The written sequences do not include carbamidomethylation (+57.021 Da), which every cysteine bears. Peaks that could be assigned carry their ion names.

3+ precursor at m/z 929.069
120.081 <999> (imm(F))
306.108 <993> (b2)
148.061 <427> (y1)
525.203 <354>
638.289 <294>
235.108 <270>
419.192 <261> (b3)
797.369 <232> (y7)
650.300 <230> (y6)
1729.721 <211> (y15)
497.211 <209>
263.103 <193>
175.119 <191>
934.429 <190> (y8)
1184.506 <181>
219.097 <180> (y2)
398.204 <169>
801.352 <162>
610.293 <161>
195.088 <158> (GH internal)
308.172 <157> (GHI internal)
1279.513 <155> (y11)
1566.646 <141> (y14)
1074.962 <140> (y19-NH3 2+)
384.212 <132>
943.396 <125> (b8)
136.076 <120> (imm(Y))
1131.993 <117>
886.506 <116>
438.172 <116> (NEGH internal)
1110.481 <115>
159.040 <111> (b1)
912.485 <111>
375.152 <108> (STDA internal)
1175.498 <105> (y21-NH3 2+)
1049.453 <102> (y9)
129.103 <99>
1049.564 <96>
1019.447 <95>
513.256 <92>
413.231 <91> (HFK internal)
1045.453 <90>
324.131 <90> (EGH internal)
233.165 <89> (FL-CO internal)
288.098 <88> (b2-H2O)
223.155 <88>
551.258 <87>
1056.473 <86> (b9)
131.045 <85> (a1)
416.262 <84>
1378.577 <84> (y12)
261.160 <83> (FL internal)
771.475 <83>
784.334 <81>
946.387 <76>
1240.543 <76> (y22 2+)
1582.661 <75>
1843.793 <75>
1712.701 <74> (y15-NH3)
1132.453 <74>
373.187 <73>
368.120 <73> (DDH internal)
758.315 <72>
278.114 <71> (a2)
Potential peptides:
1. (carb)-DFLSNEGHIYSTVDDDHFKSTDAE (confident)
PTMs: carbamylation on the N-terminus
Molecular formula: C119H169N31O47
Calculated mass: 2784.1787 Da
Bonds covered: 14 of 23
Taxon: Homo sapiens
Order taken from the database: S4-H8, S11-T12, K19-D22

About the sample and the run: The sample material stems from Homo sapiens. Fragmentation method: HCD.